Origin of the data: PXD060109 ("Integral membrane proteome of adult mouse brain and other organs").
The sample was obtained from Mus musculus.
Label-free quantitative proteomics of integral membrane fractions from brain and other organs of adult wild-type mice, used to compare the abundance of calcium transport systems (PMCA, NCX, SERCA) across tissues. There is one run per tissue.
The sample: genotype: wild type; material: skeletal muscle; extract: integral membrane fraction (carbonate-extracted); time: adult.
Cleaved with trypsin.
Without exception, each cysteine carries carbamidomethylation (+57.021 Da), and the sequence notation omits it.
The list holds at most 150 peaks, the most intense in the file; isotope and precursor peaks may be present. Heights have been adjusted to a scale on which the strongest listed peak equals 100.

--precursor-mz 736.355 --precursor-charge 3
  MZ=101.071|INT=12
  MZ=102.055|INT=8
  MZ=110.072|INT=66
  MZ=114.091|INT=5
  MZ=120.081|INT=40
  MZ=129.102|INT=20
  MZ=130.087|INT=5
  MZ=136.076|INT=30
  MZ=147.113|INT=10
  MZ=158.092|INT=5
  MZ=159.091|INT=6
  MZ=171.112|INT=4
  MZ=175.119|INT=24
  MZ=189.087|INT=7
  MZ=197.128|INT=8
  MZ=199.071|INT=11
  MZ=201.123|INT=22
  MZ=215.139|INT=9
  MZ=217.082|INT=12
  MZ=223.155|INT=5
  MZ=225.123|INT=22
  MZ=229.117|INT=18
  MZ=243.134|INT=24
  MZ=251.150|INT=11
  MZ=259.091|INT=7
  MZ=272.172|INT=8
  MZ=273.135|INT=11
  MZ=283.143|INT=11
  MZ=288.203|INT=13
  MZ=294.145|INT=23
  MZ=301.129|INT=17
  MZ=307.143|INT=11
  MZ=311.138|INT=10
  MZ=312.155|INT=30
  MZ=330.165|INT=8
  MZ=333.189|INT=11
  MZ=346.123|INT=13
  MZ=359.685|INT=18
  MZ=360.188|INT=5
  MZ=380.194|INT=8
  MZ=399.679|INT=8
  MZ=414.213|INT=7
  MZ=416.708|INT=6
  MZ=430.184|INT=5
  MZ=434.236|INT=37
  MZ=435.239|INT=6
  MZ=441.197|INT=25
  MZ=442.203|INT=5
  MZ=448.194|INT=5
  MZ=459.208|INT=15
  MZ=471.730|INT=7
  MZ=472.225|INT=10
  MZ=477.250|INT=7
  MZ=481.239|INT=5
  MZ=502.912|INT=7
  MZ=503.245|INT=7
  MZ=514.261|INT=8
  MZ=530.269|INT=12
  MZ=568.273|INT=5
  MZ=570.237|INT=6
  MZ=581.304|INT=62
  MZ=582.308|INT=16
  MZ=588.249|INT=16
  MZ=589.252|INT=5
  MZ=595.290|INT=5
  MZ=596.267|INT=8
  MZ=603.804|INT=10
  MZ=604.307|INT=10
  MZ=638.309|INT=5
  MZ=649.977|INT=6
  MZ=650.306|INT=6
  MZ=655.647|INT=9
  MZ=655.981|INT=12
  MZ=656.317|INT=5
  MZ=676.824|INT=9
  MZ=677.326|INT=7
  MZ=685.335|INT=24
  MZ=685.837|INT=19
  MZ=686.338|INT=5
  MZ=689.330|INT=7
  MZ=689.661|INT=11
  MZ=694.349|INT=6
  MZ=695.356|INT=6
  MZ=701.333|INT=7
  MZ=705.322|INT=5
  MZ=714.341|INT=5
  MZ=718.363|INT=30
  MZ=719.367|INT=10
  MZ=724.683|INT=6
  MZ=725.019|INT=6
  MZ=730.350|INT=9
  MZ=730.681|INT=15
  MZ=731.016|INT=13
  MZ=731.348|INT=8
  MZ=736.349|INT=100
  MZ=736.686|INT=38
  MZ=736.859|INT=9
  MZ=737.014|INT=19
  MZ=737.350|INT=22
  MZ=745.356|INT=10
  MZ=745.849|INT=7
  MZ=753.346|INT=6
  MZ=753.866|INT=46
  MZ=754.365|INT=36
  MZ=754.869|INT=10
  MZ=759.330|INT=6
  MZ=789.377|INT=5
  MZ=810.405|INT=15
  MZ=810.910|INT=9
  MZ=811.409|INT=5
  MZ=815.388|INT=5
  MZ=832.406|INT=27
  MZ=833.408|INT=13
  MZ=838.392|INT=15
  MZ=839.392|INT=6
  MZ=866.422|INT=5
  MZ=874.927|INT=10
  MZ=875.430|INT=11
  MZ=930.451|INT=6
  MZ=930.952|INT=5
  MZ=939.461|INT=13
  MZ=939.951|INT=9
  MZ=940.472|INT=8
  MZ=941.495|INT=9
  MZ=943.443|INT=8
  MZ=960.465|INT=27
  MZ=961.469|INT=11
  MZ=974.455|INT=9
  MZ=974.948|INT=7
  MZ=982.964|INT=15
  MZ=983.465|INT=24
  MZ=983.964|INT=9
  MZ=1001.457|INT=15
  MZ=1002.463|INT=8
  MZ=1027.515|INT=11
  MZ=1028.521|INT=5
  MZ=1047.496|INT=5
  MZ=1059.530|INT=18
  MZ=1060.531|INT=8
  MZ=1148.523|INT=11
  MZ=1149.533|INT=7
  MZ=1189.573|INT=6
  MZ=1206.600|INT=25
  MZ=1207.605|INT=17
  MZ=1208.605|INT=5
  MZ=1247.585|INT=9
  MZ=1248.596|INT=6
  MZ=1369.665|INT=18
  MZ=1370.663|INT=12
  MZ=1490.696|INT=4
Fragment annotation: {"175.119": "y1 +R", "333.189": "y3 +SA", "434.236": "y4 +T", "581.304": "y5 +F", "718.363": "y6 +H", "359.685": "y6^2", "832.406": "y7 +N", "416.708": "y7^2", "960.465": "y8 +Q", "1059.530": "y9 +V", "530.269": "y9^2", "1206.600": "y10 +F", "603.804": "y10^2", "1369.665": "y11 +Y", "685.335": "y11^2", "753.866": "y12^2 +H", "810.405": "y13^2 +L", "874.927": "y14^2 +E", "982.964": "y16^2 +SE", "655.647": "y16^3", "689.330": "y17^3 +T", "243.134": "b2 +[Formyl]-IT", "330.165": "b3 +S", "459.208": "b4 +E", "588.249": "b5 +E", "701.333": "b6 +L", "838.392": "b7 +H", "1001.457": "b8 +Y", "1148.523": "b9 +F", "1247.585": "b10 +V", "745.356": "b12^2 +QN", "158.092": "y1-17", "943.443": "y8-17", "471.730": "y8-18^2", "472.225": "y8-17^2", "1189.573": "y10-17", "595.290": "y10-17^2", "676.824": "y11-17^2", "866.422": "y14-17^2", "930.451": "y15-18^2", "974.455": "y16-17^2", "225.123": "b2-18", "312.155": "b3-18", "441.197": "b4-18", "570.237": "b5-18", "114.091": "a1", "215.139": "a2", "730.350": "p-18^3", "730.681": "p-17^3", "189.087": "TS internal", "199.071": "SE-18 internal", "217.082": "SE internal", "223.155": "LH-28 internal", "251.150": "LH internal", "259.091": "EE internal", "273.135": "HY-28 internal", "283.143": "YF-28 internal", "301.129": "HY internal", "311.138": "YF internal", "346.123": "SEE internal", "380.194": "ELH internal", "414.213": "LHY internal", "448.194": "HYF internal", "101.071": "immonium Q", "102.055": "immonium E", "110.072": "immonium H", "120.081": "immonium F", "136.076": "immonium Y", "360.188": "y6^2 isotope", "435.239": "y4 isotope", "442.203": "b4-18 isotope", "582.308": "y5 isotope", "589.252": "b5 isotope", "604.307": "y10^2 isotope", "655.981": "y16^3 isotope", "656.317": "y16^3 2nd isotope", "677.326": "y11-17^2 isotope", "685.837": "y11^2 isotope", "686.338": "y11^2 2nd isotope", "689.661": "y17^3 isotope", "719.367": "y6 isotope", "731.016": "p-17^3 isotope", "731.348": "p-17^3 2nd isotope", "754.365": "y12^2 isotope", "754.869": "y12^2 2nd isotope", "810.910": "y13^2 isotope", "811.409": "y13^2 2nd isotope", "833.408": "y7 isotope", "839.392": "b7 isotope", "875.430": "y14^2 isotope", "930.952": "y15-18^2 isotope", "961.469": "y8 isotope", "974.948": "y16-17^2 isotope", "983.465": "y16^2 isotope", "983.964": "y16^2 2nd isotope", "1002.463": "b8 isotope", "1060.531": "y9 isotope", "1149.533": "b9 isotope", "1207.605": "y10 isotope", "1208.605": "y10 2nd isotope", "1248.596": "b10 isotope", "1370.663": "y11 isotope"}
Possible sequences: {"[Formyl]-ITSEELHYFVQNHFTSAR": "55%", "IT[Formyl]SEELHYFVQNHFTSAR": "30%"}
The doubt is over which residue is modified.
From protein: Cytochrome b-c1 complex subunit 2, mitochondrial (Uqcrc2, Q9DB77) | Location: 200-217